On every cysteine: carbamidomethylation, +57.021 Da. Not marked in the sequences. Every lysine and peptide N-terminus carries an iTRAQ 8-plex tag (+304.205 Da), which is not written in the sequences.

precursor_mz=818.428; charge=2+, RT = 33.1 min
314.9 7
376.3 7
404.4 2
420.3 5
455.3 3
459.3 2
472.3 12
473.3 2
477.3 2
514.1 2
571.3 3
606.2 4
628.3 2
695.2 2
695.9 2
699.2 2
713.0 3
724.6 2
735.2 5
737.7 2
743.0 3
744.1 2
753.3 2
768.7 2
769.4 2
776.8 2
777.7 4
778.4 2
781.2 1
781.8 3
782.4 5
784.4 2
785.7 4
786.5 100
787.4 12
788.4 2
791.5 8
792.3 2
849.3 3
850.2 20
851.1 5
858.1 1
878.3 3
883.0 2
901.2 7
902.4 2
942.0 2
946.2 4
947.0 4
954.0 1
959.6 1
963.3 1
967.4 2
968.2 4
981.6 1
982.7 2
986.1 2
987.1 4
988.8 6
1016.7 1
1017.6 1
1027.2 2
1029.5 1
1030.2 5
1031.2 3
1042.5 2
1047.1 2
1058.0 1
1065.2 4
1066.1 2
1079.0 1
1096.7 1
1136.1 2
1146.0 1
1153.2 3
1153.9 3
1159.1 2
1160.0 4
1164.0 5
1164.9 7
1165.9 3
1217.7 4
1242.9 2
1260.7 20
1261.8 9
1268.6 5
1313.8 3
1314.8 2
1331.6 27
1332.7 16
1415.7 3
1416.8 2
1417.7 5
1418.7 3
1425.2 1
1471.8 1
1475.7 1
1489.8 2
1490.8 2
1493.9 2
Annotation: {"b1": 376.3, "y4-NH3": 455.3, "y4": 472.3, "y4 13C": 473.3, "y5": 571.3, "b3": 606.2, "b4": 735.2, "y7-NH3": 769.4, "y7": 786.5, "y7 13C": 787.4, "b5": 850.2, "b5 13C": 851.1, "y11": 1260.7, "y11 13C": 1261.8, "b10-NH3": 1331.6, "b10-NH3 13C": 1332.7}
First choice: ATEEDSQVPSIR
Match confidence: almost certain
Mods: only the fixed ones
Molecular formula: C61[13C]7H114N19[15N]O26
Calculated mass: 1634.8418 Da
Protein: Polypeptide N-acetylgalactosaminyltransferase 1 (Galnt1, Q10473)
Residues: 527-538
Order not fixed by the main ion series: T2-E3, S6-Q7, P9-R12

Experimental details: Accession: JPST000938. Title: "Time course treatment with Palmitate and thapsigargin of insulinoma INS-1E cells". The sample derives from Rattus rattus. Sample details: material: INS-1E insulinoma cells; strain: INS-1E. Enzymatic digestion was performed using trypsin. MS instrument: LTQ Orbitrap Velos | fragmentation: CID. Expect fragment mass errors of up to 0.5 m/z.